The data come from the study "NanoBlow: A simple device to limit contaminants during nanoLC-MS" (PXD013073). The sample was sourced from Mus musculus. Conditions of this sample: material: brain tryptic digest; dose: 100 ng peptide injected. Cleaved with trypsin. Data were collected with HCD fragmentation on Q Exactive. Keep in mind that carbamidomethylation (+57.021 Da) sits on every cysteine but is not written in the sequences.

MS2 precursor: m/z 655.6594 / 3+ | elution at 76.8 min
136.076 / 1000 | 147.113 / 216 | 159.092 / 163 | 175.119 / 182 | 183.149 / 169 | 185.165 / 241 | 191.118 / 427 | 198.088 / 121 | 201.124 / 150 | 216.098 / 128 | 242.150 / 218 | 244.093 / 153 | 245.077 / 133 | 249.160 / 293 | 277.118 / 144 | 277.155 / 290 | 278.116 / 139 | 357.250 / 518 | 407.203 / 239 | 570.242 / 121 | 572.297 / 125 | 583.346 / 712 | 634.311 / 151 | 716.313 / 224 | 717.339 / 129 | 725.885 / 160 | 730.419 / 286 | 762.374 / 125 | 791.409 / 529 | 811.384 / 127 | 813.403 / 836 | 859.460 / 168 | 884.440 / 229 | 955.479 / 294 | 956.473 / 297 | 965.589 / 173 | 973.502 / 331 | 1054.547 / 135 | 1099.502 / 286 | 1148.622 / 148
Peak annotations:
* 147.11 = y1+ +K
* 357.25 = y3+ +PI
* 583.35 = y5+ +PE
* 730.42 = y6+ +F
* 859.46 = y7+ +E
* 973.50 = y8+ +N
* 716.31 = b6+
* 956.47 = y8-NH3+
* 570.24 = b5-NH3+
* 811.38 = b7-H2O+
* 216.10 = internal NE-CO
* 244.09 = internal NE
* 249.16 = internal LY-CO
* 277.12 = internal EF
* 277.16 = internal LY
* 278.12 = internal YN
* 136.08 = imm(Y)
Best match: QETEVELYNEFPEPIK, probability 90%
Mods: none | Chemical formula: C89H133N19O31 | Theoretical neutral mass: 1963.9415 Da | Precursor error: +7.6 ppm | Backbone bonds with an ion: 7 of 15 | Organism: Mus musculus | Neutral mass: 1963.956 Da | Residues whose order the peaks leave open: Q1-E6, L7-Y8, P12-E13, P14-I15